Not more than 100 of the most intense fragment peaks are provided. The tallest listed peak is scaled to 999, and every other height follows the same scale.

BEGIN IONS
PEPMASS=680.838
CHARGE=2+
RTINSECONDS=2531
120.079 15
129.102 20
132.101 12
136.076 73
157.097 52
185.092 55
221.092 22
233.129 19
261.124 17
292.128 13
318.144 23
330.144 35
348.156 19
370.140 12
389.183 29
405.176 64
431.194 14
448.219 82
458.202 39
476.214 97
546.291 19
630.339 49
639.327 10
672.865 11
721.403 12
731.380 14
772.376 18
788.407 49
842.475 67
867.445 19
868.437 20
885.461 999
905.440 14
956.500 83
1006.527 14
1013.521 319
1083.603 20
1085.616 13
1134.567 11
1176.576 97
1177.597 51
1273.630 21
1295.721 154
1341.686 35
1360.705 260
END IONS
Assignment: SPYGAPGTPRMNL (very high)
Formula: C59H93N17O18S | Calculated mass: 1359.6605 Da | Intensity explained: 75% | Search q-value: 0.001 | Taxon: Homo sapiens | Measured neutral mass: 1359.661 Da | Residues whose order the peaks leave open: P9-N12
Assigned peaks:
132.101  y1
136.076  immonium Y
157.097  a2
185.092  b2
221.092  internal-YG
233.129  internal-PY-CO
261.124  internal-PY
292.128  internal-YGA
318.144  internal-PYG
330.144  b3-H2O
348.156  b3
389.183  internal-PYGA
405.176  b4
448.219  a5
458.202  b5-H2O
476.214  b5
630.339  y5
731.380  y6
788.407  y7
867.445  y8-H2O
868.437  y8-NH3
885.461  y8
956.500  y9
1013.521  y10
1176.576  y11
1273.630  y12

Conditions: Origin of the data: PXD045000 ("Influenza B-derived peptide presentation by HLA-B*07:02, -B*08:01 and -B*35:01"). This one is from Homo sapiens. Sample conditions: strain: C1R.B*07:02; material: B-lymphoblastoid cells; genotype: transfected with HLA-B*07:02; treatment: uninfected; extract: HLA class I peptides immunopurified with W6/32 antibody; fraction: pool 7. Digestion enzyme: none used. What were the spectra measured on? Q Exactive.